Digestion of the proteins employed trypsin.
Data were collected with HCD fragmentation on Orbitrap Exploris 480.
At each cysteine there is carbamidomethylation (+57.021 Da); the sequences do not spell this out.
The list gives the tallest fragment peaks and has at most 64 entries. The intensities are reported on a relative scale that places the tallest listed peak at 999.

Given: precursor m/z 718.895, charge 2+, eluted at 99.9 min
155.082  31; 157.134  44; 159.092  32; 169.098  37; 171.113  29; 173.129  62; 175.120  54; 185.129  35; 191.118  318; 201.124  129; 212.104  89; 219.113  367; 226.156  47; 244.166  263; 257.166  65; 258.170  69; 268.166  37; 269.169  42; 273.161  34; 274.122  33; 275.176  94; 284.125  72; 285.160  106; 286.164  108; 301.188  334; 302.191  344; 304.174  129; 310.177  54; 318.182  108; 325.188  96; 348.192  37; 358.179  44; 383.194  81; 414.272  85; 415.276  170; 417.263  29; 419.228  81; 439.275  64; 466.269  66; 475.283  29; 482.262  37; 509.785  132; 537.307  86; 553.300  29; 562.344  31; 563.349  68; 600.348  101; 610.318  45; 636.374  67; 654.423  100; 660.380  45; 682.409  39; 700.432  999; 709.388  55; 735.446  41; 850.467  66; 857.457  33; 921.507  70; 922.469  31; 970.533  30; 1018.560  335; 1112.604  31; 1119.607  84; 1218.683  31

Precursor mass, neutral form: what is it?
A neutral mass of 1435.775 Da follows from (m/z − 1.00728) × 2.

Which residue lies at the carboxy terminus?
Lysine, K.

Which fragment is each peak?
310.18 is y2 +YK; 466.27 is y4 +GV; 537.31 is y5 +A; 636.37 is y6 +V; 735.45 is y7 +V; 850.47 is y8 +D; 921.51 is y9 +A; 1018.56 is y10 +P; 509.79 is y10++; 1119.61 is y11 +T; 1218.68 is y12 +V; 219.11 is b2 +AF; 318.18 is b3 +V; 419.23 is b4 +T; 191.12 is a2; 284.13 is int(PAD); 348.19 is int(FVT); 383.19 is int(PADV); 482.26 is int(PADVV); 553.30 is int(PADVVA)

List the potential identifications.
AFVTPADVVAGVYK
Assignment confidence: 99%

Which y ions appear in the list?
y2, y4, y5, y6, y7, y8, y9, y10, y11 and y12.

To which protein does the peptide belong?
Homeostasis protein (IHoP, A0A1Q0AL85), residues 355 to 368.